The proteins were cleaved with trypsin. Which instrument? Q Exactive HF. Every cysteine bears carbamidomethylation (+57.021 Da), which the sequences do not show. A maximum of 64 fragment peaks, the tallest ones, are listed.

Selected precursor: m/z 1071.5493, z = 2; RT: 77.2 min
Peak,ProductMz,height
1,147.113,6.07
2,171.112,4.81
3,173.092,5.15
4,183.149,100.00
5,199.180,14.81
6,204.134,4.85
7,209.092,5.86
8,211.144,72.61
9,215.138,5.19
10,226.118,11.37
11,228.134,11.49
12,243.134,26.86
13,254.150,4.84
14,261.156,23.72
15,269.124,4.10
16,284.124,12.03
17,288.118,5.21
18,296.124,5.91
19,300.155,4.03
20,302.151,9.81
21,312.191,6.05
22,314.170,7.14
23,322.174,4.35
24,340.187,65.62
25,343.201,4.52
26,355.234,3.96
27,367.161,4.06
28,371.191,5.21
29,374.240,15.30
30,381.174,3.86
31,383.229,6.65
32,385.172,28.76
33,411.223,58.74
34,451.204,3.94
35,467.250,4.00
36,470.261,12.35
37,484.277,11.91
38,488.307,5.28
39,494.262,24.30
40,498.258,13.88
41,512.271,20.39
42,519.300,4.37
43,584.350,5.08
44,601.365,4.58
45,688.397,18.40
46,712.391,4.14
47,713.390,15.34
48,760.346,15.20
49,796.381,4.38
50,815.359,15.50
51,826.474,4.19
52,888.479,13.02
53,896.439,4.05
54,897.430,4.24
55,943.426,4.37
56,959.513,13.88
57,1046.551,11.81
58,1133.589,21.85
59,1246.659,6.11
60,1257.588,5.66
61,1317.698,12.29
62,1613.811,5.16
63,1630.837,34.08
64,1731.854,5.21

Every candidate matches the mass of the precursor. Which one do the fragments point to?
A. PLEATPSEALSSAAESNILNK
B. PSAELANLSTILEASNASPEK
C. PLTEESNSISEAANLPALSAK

A: PLEATPSEALSSAAESNILNK.

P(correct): 99%
Peak assignments:
- y1, 147.113
- internal-AT, 173.092
- a2, 183.149
- b2, 211.144
- internal-LE-CO, 215.138
- internal-NI, 228.134
- internal-LE, 243.134
- y2, 261.156
- internal-SEA, 288.118
- a3, 312.191
- internal-LEA, 314.170
- b3-H2O, 322.174
- b3, 340.187
- y3, 374.240
- a4, 383.229
- internal-PSEA, 385.172
- b4, 411.223
- a5, 484.277
- b5-H2O, 494.262
- internal-PSEAL, 498.258
- b5, 512.271
- y5, 601.365
- y6, 688.397
- y8, 888.479
- b9, 896.439
- y9, 959.513
- y10, 1046.551
- y11, 1133.589
- y12, 1246.659
- y13, 1317.698
- y16-NH3, 1613.811
- y16, 1630.837
- y17, 1731.854